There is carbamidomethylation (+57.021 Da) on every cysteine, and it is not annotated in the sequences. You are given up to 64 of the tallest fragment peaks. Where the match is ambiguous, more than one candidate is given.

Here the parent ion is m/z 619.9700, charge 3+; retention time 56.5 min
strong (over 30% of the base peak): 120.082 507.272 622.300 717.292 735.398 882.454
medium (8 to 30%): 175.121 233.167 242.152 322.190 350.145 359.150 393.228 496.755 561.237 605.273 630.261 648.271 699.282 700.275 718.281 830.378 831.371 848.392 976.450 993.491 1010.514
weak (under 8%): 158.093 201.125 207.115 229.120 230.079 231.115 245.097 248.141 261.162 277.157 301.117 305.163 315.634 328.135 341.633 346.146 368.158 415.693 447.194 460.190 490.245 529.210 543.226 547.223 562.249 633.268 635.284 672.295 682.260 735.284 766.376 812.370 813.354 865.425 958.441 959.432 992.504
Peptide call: TPM[+15.9949]TNSSIQFLDNAFR (99%)
Modifications: oxidation on M3
Molecular formula: C80H124N22O27S
Calculated mass: 1856.8727 Da
Precursor error: +8.3 ppm
From protein: N-acetylglucosamine-6-sulfatase (GNS, P15586)
Precursor neutral mass: 1856.888 Da
Peak annotations:
ion	m/z
imm. F	120.082
y1-NH3	158.093
y1	175.121
internal SI	201.125
internal LD	229.120
internal DN	230.079
internal FL-CO	233.167
internal IQ	242.152
internal PM[+15.9949]	245.097
internal FL	261.162
internal DNA	301.117
y2-NH3	305.163
y2	322.190
b3-H2O	328.135
b3	346.146
y3	393.228
b4	447.194
internal PM[+15.9949]TN	460.190
y4-NH3	490.245
y8-H2O^2	496.755
y4	507.272
b5-H2O	543.226
internal PM[+15.9949]TNS	547.223
b5	561.237
y5-NH3	605.273
y5	622.300
b6-H2O	630.261
b6	648.271
b7-H2O	717.292
b7-NH3	718.281
b8-H2O	830.378
b8	848.392
y7-NH3	865.425
y7	882.454
b9-H2O	958.441
b9	976.450
y8-H2O	992.504
y8-NH3	993.491
y8	1010.514

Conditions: This one is from Homo sapiens. The enzyme used for digestion was trypsin. Ion dissociation was performed by HCD.